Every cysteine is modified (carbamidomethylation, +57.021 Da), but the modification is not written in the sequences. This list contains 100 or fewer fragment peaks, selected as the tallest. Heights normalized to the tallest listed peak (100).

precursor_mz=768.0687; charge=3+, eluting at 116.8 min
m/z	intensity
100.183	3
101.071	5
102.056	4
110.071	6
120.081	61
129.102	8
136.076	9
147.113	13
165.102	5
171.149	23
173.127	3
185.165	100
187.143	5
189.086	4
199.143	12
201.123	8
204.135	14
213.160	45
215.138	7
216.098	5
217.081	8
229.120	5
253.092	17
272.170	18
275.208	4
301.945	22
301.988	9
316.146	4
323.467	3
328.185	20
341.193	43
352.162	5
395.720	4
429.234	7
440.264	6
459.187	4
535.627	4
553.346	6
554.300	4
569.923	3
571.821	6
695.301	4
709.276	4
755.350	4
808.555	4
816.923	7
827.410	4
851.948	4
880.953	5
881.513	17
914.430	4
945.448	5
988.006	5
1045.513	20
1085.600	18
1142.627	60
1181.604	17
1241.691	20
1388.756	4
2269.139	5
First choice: LVDTNGAGDAFVGGFLSQLVHGK
How sure: 99%
Monoisotopic mass: 2301.1753 Da
Mass error: +3.9 ppm
Intensity explained: 69%
Backbone bonds with an ion: 14 of 22
Measured neutral mass: 2301.184 Da
Residues whose order the peaks leave open: L1-V2, N5-G6, A7-A10, G14-F15, L16-Q18
Interpreted peaks: 101.071 (Q immonium) | 110.071 (H immonium) | 120.081 (F immonium) | 129.102 (y1-H2O) | 147.113 (y1) | 173.127 (LS-CO internal) | 185.165 (a2) | 189.086 (DT-CO internal) | 201.123 (LS internal) | 204.135 (y2) | 213.160 (b2) | 216.098 (TN internal) | 217.081 (DT internal) | 328.185 (b3) | 341.193 (y3) | 429.234 (b4) | 440.264 (y4) | 553.346 (y5) | 571.821 (y11++) | 851.948 (y17++) | 881.513 (y8) | 914.430 (b10) | 988.006 (y20++) | 1045.513 (y21++) | 1085.600 (y10) | 1142.627 (y11) | 1241.691 (y12) | 1388.756 (y13)

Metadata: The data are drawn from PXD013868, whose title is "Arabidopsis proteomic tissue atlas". Species of origin: Arabidopsis thaliana. Experimental condition: strain: Columbia-0; genotype: wild type. Enzymatic digestion was performed using trypsin. The mass spectrometer used was Q Exactive HF, with HCD as the fragmentation method.